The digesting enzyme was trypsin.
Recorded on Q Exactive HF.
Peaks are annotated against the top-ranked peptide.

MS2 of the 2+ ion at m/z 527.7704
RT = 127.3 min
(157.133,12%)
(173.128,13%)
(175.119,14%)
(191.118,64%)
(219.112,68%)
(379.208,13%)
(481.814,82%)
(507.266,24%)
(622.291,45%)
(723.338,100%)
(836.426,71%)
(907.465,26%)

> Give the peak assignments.
175.119 is y1 +R; 379.208 is y3 +FG; 507.266 is y4 +Q; 622.291 is y5 +D; 723.338 is y6 +T; 836.426 is y7 +L; 907.465 is y8 +A; 219.112 is b2 +FA; 191.118 is a2

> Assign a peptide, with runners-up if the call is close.
FALTDQFGR
ID confidence: very strong, 99%

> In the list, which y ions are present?
y1, y3, y4, y5, y6, y7 and y8.

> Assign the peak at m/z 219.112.
The peak at m/z 219.112 is b2: the first 2 residues (FA), charge 1+.